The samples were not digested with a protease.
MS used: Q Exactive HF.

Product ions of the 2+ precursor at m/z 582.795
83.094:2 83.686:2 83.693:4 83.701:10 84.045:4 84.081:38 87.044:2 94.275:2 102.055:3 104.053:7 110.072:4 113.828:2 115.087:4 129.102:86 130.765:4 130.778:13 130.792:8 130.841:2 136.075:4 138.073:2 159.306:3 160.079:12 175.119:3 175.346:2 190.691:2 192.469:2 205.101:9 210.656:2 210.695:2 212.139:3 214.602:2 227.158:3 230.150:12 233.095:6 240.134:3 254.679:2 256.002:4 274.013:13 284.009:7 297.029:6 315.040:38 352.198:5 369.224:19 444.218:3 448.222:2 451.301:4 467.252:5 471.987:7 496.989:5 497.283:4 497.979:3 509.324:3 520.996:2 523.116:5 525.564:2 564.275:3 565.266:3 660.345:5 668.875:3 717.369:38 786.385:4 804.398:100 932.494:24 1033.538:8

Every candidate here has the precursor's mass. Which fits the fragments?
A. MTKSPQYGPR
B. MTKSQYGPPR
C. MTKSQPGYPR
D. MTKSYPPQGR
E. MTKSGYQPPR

The answer is E, MTKSGYQPPR. Looking at matched b and y ions, we get 7 for A, 8 for B, 7 for C, 7 for D and 10 for E.

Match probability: 99%
Ion assignments: y7 = 804.40; imm. K-NH3 = 84.08; y6 = 717.37; y8 = 932.49; y3 = 369.22; int TK = 230.15; a2 = 205.10; y9 = 1033.54; imm. M = 104.05; b2 = 233.10; y5 = 660.35; y3-NH3 = 352.20; imm. Q-NH3 = 84.05; y7-H2O = 786.39; imm. Y = 136.08; y4 = 497.28; y1 = 175.12; int TK-H2O = 212.14; b4 = 448.22